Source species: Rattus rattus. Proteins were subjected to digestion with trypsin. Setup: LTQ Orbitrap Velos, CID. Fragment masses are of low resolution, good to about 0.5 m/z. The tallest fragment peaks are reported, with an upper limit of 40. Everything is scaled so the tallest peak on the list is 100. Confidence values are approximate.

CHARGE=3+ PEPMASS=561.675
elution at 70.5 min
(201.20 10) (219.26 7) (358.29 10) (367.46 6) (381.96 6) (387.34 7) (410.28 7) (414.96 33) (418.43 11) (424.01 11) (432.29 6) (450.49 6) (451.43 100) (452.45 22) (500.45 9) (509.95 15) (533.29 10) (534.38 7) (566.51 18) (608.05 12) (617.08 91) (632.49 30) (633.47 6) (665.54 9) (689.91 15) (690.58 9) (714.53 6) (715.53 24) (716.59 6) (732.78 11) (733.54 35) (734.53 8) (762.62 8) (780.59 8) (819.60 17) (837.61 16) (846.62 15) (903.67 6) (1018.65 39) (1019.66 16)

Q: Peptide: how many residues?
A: Residue count: 10.

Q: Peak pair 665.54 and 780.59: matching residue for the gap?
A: A difference of 115.05 is observed; it matches aspartate (D), residue mass 115.03.

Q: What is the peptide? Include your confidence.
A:
  [+304.2054]-LDVTLGDLTK[+304.2054] (prob. 0.99)

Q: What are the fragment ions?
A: 451.43 y1, 665.54 y3, 780.59 y4, 837.61 y5, 418.43 b1, 533.29 b2, 632.49 b3, 733.54 b4, 367.46 b4^2, 846.62 b5, 424.01 b5^2, 903.67 b6, 1018.65 b7, 509.95 b7^2, 566.51 b8^2, 617.08 b9^2, 762.62 y4-H2O, 819.60 y5-H2O, 410.28 y5-H2O^2, 715.53 b4-H2O, 414.96 b5-H2O^2, 608.05 b9-H2O^2, 716.59 b4-H2O 13C, 734.53 b4 13C, 1019.66 b7 13C

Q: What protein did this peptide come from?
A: Phosphatidylinositol 3,4,5-trisphosphate 5-phosphatase 2 (Inppl1, Q9WVR3, Rattus norvegicus), residues 317 to 326.